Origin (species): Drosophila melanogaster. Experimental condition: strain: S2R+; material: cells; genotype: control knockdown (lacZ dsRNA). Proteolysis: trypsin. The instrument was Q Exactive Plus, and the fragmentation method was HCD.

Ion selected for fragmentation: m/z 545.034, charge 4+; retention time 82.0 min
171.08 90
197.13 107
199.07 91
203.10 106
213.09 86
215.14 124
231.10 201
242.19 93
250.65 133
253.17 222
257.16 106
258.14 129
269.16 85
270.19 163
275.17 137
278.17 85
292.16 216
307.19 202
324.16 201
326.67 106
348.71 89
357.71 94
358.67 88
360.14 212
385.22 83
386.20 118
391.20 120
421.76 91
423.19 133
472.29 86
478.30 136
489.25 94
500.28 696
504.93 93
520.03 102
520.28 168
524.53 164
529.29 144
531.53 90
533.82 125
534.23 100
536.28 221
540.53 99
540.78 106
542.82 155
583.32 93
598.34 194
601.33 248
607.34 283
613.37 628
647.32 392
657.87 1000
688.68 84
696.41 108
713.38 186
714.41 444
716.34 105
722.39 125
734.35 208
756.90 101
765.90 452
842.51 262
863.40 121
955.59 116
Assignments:
ion	m/z
internal TE-CO	203.10
internal TE-H2O	213.09
internal TE	231.10
internal IK	242.19
b4++	250.65
b2-NH3	253.17
y2-H2O	257.16
y2-NH3	258.14
b2	270.19
y2	275.17
y5++	307.19
b5++	324.16
y6-H2O++	348.71
y6++	357.71
b6-H2O++	358.67
internal ETE	360.14
y3-H2O	385.22
y3-NH3	386.20
y7++	421.76
b7-H2O++	423.19
a4	472.29
y8++	478.30
b4	500.28
y9-H2O++	533.82
internal RTEM(ox)	534.23
precursor-H2O++++	540.53
precursor-NH3++++	540.78
y9++	542.82
b5-CH4SO	583.32
y10-H2O++	598.34
y10++	607.34
y5	613.37
b5	647.32
y11++	657.87
y17+++	688.68
y6-H2O	696.41
y12-H2O++	713.38
y6	714.41
b6-H2O	716.34
y12++	722.39
b6	734.35
y13-H2O++	756.90
y13++	765.90
y7	842.51
b7	863.40
y8	955.59
Best hit: IRTEM(ox)SETEEIKTPLQQK [almost certain, 99%]
Chemical formula: C91H157N25O34S; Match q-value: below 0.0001; Protein match: Calcium-transporting ATPase sarcoplasmic/endoplasmic reticulum type (SERCA, P22700); Residues: 235-252; Observed mass: 2176.107 Da; Order not shown by the fragments: T3-E4, P14-Q16, Q17-K18